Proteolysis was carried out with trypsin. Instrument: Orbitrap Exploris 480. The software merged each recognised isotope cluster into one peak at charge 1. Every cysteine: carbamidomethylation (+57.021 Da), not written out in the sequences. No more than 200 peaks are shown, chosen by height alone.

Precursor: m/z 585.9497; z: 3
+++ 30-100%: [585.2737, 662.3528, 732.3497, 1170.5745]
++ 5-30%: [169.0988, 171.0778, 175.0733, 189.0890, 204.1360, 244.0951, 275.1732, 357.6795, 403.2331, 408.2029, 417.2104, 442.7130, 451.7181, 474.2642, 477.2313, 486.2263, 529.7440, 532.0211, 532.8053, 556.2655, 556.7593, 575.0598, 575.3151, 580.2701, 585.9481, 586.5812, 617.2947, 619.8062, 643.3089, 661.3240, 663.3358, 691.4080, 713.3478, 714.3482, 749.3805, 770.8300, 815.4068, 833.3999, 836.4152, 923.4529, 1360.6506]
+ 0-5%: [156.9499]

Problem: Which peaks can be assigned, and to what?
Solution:
204.1360  y2
275.1732  y3
403.2331  y5
474.2642  y6
575.3151  y7
662.3528  y8
749.3805  y9
836.4152  y10
923.4529  y11
661.3240  b7
732.3497  b8
833.3999  b9
417.2104  b9++
643.3089  b7-H2O
714.3482  b8-H2O
357.6795  b8-H2O++
815.4068  b9-H2O
408.2029  b9-H2O++
451.7181  b10-H2O++
580.2701  precursor-NH3+++
171.0778  internal-ST-H2O
175.0733  internal-SS
189.0890  internal-ST

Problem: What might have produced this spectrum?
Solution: KEGTGSTATSSSSTAGAAGK (prob. 99%)

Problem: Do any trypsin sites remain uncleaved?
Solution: 1, after K1.

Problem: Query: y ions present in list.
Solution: y2, y3, y5, y6, y7, y8, y9, y10 and y11.

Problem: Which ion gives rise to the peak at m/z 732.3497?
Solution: Assignment for m/z 732.3497: b8, i.e. the first 8 residues (KEGTGSTA), charge 1+.